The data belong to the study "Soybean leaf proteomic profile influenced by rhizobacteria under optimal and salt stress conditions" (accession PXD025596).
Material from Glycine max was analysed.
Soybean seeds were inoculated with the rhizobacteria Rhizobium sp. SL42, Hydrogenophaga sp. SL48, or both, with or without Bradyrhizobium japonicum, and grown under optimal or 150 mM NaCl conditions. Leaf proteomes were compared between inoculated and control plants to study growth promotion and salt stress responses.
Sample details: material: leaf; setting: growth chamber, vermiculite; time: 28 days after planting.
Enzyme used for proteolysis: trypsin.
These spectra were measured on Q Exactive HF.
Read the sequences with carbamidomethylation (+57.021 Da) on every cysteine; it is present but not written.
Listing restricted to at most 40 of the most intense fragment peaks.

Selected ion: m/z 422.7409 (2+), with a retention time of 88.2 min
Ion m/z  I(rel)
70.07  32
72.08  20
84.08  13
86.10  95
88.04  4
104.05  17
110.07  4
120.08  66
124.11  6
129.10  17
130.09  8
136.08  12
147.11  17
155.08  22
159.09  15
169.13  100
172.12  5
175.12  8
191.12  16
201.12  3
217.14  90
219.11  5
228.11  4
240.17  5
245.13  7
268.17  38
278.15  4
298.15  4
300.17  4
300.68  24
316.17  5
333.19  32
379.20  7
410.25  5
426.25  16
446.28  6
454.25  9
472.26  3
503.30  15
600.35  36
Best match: IMPGLWK, near certain, 99%
Mods: none | Calculated monoisotopic mass: 843.4677 Da | Mass error: -0.5 ppm | Matched intensity: 63% | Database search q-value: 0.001
Annotation: 70.07 [immonium P]; 84.08 [immonium K-NH3]; 86.10 [immonium L/I]; 104.05 [immonium M]; 129.10 [y1-H2O]; 130.09 [y1-NH3]; 147.11 [y1]; 155.08 [PG internal]; 159.09 [immonium W]; 217.14 [a2]; 245.13 [b2]; 268.17 [PGL internal]; 300.17 [LW internal]; 300.68 [y5++]; 316.17 [y2-NH3]; 333.19 [y2]; 446.28 [y3]; 454.25 [PGLW internal]; 503.30 [y4]; 600.35 [y5]